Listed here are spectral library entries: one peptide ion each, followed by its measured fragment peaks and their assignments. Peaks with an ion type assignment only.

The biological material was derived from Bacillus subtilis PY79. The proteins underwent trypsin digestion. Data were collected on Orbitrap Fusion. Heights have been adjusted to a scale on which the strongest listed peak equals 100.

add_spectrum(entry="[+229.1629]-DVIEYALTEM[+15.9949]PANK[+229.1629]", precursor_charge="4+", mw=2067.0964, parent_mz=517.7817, m_z=np.array([102.0553,136.0762,141.1027,169.0978,197.1292,203.1034,207.1136,213.0878,215.1399,230.1711,231.0985,235.1086,245.0964,259.0758,277.0865,345.1986,360.1240,376.2774,378.1348,416.2725,444.2676,473.2943,490.3211,491.2197,529.3570,557.3523,561.3585,641.3857,658.4110,686.3954,741.4489,805.4488,821.4641,849.4595,870.4919,920.4966,971.5405,1084.6245,1116.6158,1155.6633]), intensity=np.array([6,39,2,2,4,2,3,3,3,17,6,3,2,3,5,18,2,24,5,13,48,5,46,2,5,45,16,6,100,90,15,11,5,32,3,22,9,5,2,5]), ann=["imm. E","imm. Y","PA-CO internal","PA internal","LT-H2O internal","TE-CO internal","YA-CO internal","TE-H2O internal","LT internal","cleaved tag","TE internal","YA internal","M[+15.9949]P internal","EM[+15.9949]-H2O internal","EM[+15.9949] internal","b1","TEM[+15.9949]-H2O internal","y1","TEM[+15.9949] internal","a2","b2","y2-NH3","y2","LTEM[+15.9949] internal","a3","b3","y3","y4-NH3","y4","b4","y5-CH4SO","y5","a5","b5","y6-CH4SO","b6","y7-CH4SO","y8-CH4SO","b8-H2O","y9-CH4SO"])
Estimated confidence: 0.99

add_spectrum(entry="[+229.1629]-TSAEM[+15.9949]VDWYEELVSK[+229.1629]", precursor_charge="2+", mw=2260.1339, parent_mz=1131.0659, m_z=np.array([136.0754,159.0918,230.1705,303.2235,331.2185,376.2766,390.2558,400.2401,418.2509,422.1573,461.2933,463.3090,471.2777,479.1947,489.2883,562.3777,590.3364,618.3314,675.4625,701.3690,765.3679,786.4943,800.4379,804.5051,915.4647,933.5485,979.4635,1096.6123,1101.5433,1165.5439,1264.6101,1282.6921,1393.6510,1397.7174,1522.6979,1635.7837]), intensity=np.array([9,15,95,15,24,35,11,4,28,6,16,70,4,4,28,29,27,67,20,39,10,4,18,18,100,18,22,18,21,5,7,22,11,8,11,4]), ann=["imm. Y","imm. W","cleaved tag","a1","b1","y1","a2","b2-H2O","b2","YEE internal","a3","y2","b3-H2O","WYE internal","b3","y3","a4","b4","y4","b5-CH4SO","b5","y5-H2O","b6-CH4SO","y5","b7-CH4SO","y6","b7","y7","b8-CH4SO","b8","b9-CH4SO","y8","b10-CH4SO","y9","b11-CH4SO","b12-CH4SO"])
Estimated confidence: 0.90

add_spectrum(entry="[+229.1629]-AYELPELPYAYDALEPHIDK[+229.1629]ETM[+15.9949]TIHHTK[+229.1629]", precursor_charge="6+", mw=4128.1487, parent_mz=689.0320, m_z=np.array([110.0716,136.0761,199.1083,207.1134,207.1245,227.1033,230.1708,233.1291,235.1081,235.1198,261.1241,273.2133,275.1257,279.0984,301.2083,332.1615,340.1879,350.1357,376.2768,421.1736,436.2769,463.2309,464.2720,477.3248,487.3094,565.3198,593.3151,596.3742,610.2527,614.3839,678.4039,706.3989,733.4331,751.4429,803.4528,864.5312,904.4992,932.4946,949.5305,965.5688,1017.5806,1045.5773,1635.9613,1750.9883,1864.0706,1928.0702,2001.1210,2098.1826,2162.1826]), intensity=np.array([18,27,11,13,3,24,19,41,8,12,22,5,3,10,13,14,4,21,12,5,4,4,19,37,3,17,100,16,3,43,10,86,6,29,5,7,13,58,8,4,3,7,11,6,8,4,7,61,26]), ann=["imm. H","imm. Y","PE-CO internal","YA-CO internal","PH-CO internal","PE internal","cleaved tag","PY-CO internal","YA internal","PH internal","PY internal","a1","HH internal","YD internal","b1","PYA internal","ELP internal","AYD internal","y1","AYDA internal","a2","PHID internal","b2","y2","K[+229.1629]E internal","a3","b3","y3-H2O","PYAYD internal","y3","a4","b4","y4-H2O","y4","b5","y5","a6","b6","PHIDK[+229.1629]E internal","y6","a7","b7","y10-CH4SO","y11-CH4SO","y12-CH4SO","y12","y13-CH4SO","y14-CH4SO","y14"])
Estimated confidence: 0.99

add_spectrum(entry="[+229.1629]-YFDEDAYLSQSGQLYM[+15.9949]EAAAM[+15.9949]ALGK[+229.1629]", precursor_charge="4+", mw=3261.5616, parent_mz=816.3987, m_z=np.array([101.0711,120.0811,136.0760,186.0878,216.0985,219.0804,230.1708,273.1203,277.0862,290.1178,303.1310,311.1069,348.1237,376.2770,386.2048,393.2351,433.2987,440.1501,511.1878,540.3040,546.3834,617.4206,655.3313,700.4579,764.4568,771.4952,784.3741,835.4938,842.5321,899.4014,906.5311,913.5704,942.4433,970.4387,977.5681,1042.6134,1105.5070,1133.5022,1189.6458,1246.5867,1315.6057,1333.6171,1352.7051,1715.7786,1828.8634,1846.8716]), intensity=np.array([3,3,38,3,5,4,14,5,5,3,2,3,5,14,2,5,60,4,2,6,30,26,18,13,7,14,9,6,11,74,6,7,6,100,3,6,16,69,2,17,5,7,2,2,2,2]), ann=["imm. Q","imm. F","imm. Y","GQ internal","SQ internal","AM[+15.9949] internal","cleaved tag","QSG internal","M[+15.9949]E internal","AAM[+15.9949] internal","SQS internal","YM[+15.9949] internal","M[+15.9949]EA internal","y1","SGQL internal","b1","y2","YM[+15.9949]E internal","YM[+15.9949]EA internal","b2","y3","y4","b3","y5-CH4SO","y5","y6-CH4SO","b4","y6","y7-CH4SO","b5","y7","y8-CH4SO","a6","b6","y8","y9-CH4SO","a7","b7","y10-CH4SO","b8","b9-H2O","b9","y11-CH4SO","b13-H2O","b14-H2O","b14"])
Estimated confidence: 0.99

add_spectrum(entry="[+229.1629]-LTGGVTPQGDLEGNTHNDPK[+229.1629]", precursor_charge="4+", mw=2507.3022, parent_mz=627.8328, m_z=np.array([110.0716,198.1243,226.1193,230.1709,239.1146,315.2604,343.2554,367.1372,376.2769,398.1685,444.3035,473.3300,501.3251,530.3519,558.3469,588.3576,657.4156,702.4005,730.4686,740.4526,758.4635,839.4597,940.5071,1094.5529,1111.5724,1222.6057,1240.6163,1353.7000,1508.7280,1525.7487,1636.7892,1750.8605]), intensity=np.array([12,3,9,20,5,4,8,3,15,6,4,100,6,6,47,6,41,12,7,8,35,14,5,3,12,3,5,6,6,11,9,4]), ann=["imm. H","PQ-CO internal","PQ internal","cleaved tag","TH internal","a1","b1","HND internal","y1","PQGD internal","b2","y2","b3","a4","b4","y3","b5","y4","a6","b6-H2O","b6","y5","y6","y8-NH3","y8","y9-H2O","y9","y10","y12-NH3","y12","y13-NH3","y14"])
Estimated confidence: 0.99

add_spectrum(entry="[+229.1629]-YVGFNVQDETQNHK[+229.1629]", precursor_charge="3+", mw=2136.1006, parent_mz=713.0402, m_z=np.array([101.0713,110.0714,120.0812,230.1710,244.0937,365.2400,376.2771,393.2351,492.3041,513.3365,549.3255,610.3537,627.3796,668.3990,696.3945,738.4123,755.4399,782.4430,810.4376,856.4865,881.5113,909.5057,967.5216,985.5320,1037.5621,1083.5264,1100.5553,1152.5906,1211.5890,1281.6345]), intensity=np.array([6,13,21,59,4,7,54,19,16,40,38,7,21,12,37,16,6,12,100,8,10,26,6,6,8,4,11,14,5,3]), ann=["imm. Q","imm. H","imm. F","cleaved tag","QD internal","a1","y1","b1","b2","y2","b3","y3-NH3","y3","a4","b4","y4-NH3","y4","a5","b5","y5","a6","b6","y6-H2O","y6","b7","y7-NH3","y7","b8","y8-NH3","b9"])
Estimated confidence: 0.99